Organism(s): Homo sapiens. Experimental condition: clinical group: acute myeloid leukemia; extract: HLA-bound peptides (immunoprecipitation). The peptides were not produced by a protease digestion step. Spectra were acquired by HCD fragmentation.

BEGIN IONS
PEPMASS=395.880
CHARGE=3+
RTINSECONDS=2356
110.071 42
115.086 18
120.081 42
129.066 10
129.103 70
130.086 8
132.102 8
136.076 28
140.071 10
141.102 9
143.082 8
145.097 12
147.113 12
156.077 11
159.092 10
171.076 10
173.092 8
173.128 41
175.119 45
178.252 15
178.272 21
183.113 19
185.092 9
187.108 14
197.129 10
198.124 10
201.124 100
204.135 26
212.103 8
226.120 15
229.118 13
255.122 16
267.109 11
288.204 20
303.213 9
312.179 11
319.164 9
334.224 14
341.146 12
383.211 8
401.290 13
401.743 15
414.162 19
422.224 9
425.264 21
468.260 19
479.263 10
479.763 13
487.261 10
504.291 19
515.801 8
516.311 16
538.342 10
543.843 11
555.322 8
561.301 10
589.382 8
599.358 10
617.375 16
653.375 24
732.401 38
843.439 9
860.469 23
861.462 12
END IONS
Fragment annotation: y1 (175.119) | y2 (303.213) | y4 (504.291) | y5 (617.375) | y6 (732.401) | y7 (860.469) | y8++ (479.263) | b2 (229.118) | y4-NH3 (487.261) | y5-H2O (599.358) | y7-NH3 (843.439) | y7-NH3++ (422.224) | a2 (201.124) | int PQD (341.146)
Top candidate: DLPQDISNKR (99%)
Protein: G patch domain-containing protein 2 (GPATCH2, Q9NW75)
Measured neutral mass: 1184.618 Da
Residues the ladder does not order: D1-L2, S7-N8